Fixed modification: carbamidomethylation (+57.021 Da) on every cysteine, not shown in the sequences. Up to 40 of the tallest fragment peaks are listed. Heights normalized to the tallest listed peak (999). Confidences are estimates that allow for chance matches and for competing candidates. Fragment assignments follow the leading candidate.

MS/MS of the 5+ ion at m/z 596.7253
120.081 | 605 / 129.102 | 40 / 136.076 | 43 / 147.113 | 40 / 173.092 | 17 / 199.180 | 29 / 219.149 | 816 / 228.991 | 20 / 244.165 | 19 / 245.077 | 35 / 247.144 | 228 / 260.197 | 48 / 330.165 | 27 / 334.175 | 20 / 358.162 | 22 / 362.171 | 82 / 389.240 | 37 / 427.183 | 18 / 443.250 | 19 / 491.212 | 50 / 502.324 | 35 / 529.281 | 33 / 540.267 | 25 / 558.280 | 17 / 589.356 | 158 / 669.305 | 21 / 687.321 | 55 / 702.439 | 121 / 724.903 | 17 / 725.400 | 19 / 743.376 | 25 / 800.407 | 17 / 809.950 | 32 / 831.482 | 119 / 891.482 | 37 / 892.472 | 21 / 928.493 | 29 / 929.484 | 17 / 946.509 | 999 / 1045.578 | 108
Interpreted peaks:
120.08: b3-H2O++
136.08: Y immonium
147.11: y1
129.10: y1-H2O
891.48: y16++
529.28: y5
809.95: y15++
743.38: b8
334.18: int IYG
244.17: y2
725.40: y13++ M+1
724.90: y13++
Likeliest peptide: KAGGSINDTQLIYGIIVDKEVVHPGMPK (90%)
Elemental formula: C133H219N35O40S
Monoisotopic mass: 2978.5899 Da
Mass error: +0.1 ppm
Share of listed intensity explained: 23%
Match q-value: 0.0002
Measured neutral mass: 2978.590 Da

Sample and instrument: The sample: organism: Metallosphaera javensis and Candidatus Micrarchaeota ARM-1; material: whole cells; treatment: co-culture with symbiont ARM-1. Protease for the digest: trypsin. Fragmentation was carried out by HCD, with Orbitrap Exploris 480 as the instrument.